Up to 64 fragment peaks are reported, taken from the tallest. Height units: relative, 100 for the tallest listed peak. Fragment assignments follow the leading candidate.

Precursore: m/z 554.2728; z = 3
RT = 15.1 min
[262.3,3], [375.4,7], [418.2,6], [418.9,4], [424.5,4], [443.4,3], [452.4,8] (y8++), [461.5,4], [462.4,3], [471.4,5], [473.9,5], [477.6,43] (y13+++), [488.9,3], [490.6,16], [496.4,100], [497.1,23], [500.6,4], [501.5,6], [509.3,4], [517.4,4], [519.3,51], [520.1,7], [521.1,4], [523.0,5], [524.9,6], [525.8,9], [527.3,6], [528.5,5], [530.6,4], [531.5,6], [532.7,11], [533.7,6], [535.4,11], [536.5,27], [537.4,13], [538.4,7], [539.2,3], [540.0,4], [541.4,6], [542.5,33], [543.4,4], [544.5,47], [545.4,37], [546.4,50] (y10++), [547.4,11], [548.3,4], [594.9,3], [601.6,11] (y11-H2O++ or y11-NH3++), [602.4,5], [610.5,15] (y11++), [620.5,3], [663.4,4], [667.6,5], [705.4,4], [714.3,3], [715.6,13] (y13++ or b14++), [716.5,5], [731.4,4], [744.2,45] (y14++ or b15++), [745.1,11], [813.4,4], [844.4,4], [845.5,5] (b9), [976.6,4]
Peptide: SSGPLQTSSTQHAFGR
How sure: 90%
Explained intensity: 24%; Source protein: Short_chain_dehydrogenase_-_putative (LINF_350026700, A0A6L0Y1J0); Position in protein: 284-299; Order taken from the database: S1-G3, P4-L5, T7-S8, T10-R16

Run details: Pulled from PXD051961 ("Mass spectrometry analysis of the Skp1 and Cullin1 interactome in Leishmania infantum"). This one is from Leishmania infantum. Sample details: material: promastigote cells; genotype: 3xmyc-mCherry::CUL1 tagged; treatment: anti-myc pull-down, bait CUL1; extract: anti-myc immunoprecipitate, on-bead tryptic digest. Digestion was done with trypsin. Acquisition details: instrument LTQ Orbitrap Velos, fragmentation CID. MS2 resolution: low (0.5 m/z tolerance).